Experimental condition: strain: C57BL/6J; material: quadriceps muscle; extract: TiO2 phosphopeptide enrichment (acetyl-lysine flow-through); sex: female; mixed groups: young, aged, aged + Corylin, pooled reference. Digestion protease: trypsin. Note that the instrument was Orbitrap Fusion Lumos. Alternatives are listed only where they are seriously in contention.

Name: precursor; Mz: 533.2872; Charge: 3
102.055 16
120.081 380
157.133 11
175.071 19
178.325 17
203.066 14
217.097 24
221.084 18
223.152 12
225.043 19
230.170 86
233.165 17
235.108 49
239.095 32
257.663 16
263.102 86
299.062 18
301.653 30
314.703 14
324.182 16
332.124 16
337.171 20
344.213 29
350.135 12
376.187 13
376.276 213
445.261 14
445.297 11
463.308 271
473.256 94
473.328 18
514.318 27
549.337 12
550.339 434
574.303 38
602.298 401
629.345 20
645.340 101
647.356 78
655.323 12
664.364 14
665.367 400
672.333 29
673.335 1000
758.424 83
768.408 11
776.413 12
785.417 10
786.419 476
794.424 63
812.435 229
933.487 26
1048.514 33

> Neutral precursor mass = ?
The m/z less the proton mass (1.00728), all multiplied by 3, is 1596.840 Da.

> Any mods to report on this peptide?
Modified: yes (a TMT 6/10/11-plex tag on the N-terminus and a TMT 6/10/11-plex tag on K10).

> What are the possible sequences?
- (tmt)-NEEAIFDSSK(tmt), probability 99%

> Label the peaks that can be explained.
b_4 (673.335), b_5 (786.419), y_3 (550.339), b_3 (602.298), y_4 (665.367), immonium F (120.081), y_2 (463.308), y_5 (812.435), y_1 (376.276), a_4 (645.340), b_2 (473.256), internal FD (263.102), intact tag (230.170), a_5 (758.424), y_4-H2O (647.356), y_5-H2O (794.424), internal FD-CO (235.108), a_3 (574.303), b_7 (1048.514), b_1 (344.213), b_6 (933.487), internal SS (175.071), immonium E (102.055), y_4-H2O^2+ (324.182), internal FDS-H2O (332.124), internal DS (203.066), a_2 (445.261), internal IFD (376.187), b_4-H2O (655.323), y_2-H2O^2+ (223.152), internal FDS (350.135), b_5-H2O (768.408), y_2-H2O (445.297)

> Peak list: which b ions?
b1, b2, b3, b4, b5, b6 and b7.

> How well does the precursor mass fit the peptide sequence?
m/z (calc) = 533.2873; error = -0.2 ppm.

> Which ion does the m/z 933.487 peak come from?
Ion b_6 is the peak at m/z 933.487: the first 6 residues (NEEAIF), charge 1+.